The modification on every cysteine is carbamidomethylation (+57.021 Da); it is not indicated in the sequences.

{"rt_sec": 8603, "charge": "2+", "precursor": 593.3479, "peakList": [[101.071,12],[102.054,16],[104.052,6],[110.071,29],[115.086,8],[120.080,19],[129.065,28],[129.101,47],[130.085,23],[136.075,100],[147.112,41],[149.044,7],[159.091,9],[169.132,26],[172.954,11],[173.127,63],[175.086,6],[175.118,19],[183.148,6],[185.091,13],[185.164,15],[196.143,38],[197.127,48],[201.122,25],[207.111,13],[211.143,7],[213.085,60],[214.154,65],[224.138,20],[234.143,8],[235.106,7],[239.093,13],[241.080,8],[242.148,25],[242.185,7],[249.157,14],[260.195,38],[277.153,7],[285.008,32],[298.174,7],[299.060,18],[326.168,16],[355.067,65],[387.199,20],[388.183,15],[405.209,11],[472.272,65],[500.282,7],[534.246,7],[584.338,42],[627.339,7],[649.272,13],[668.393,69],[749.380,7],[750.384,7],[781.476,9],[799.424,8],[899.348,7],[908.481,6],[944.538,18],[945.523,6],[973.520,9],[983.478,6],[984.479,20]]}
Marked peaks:
- 147.112: y1 +K
- 260.195: y2 +I
- 472.272: y4 +PD
- 668.393: y6 +PV
- 781.476: y7 +I
- 944.538: y8 +Y
- 242.148: b2 +QI
- 405.209: b3 +Y
- 129.101: y1-H2O
- 130.085: y1-NH3
- 242.185: y2-H2O
- 224.138: b2-H2O
- 387.199: b3-H2O
- 388.183: b3-NH3
- 500.282: b4-H2O
- 908.481: b8-H2O
- 101.071: a1
- 214.154: a2
- 584.338: precursor-H2O++
- 169.132: internal PV-CO
- 183.148: internal IP-CO
- 185.091: internal PD-CO
- 197.127: internal PV
- 211.143: internal IP
- 213.085: internal PD
- 249.157: internal IY-CO
- 277.153: internal IY
- 326.168: internal PDI
- 136.075: immonium Y
Likeliest peptide: QIYIPVPDIK
Confidence: secure
Modified residues: none
Mass error: +0.6 ppm
Share of listed intensity explained: 60%
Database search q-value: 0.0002
Protein: BMA-SPG-7, isoform d (bma-spg-7, A0A0I9NBH9)
Position in protein: 500-509
Protein's organism: Brugia malayi
Precursor neutral mass: 1184.681 Da
Residues whose order the peaks leave open: Q1-I2, P5-V6, P7-D8

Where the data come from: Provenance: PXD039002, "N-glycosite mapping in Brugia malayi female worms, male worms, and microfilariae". The sample analysed here came from Brugia malayi. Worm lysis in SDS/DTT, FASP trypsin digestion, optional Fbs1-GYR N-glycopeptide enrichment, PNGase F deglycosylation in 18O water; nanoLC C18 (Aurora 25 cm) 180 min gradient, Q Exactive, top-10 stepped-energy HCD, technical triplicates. Sample details: material: whole worms; time: adult male; treatment: PNGase F deglycosylation in 18O water; extract: total tryptic peptides (no enrichment). Proteolysis: trypsin. Instrument used: Q Exactive.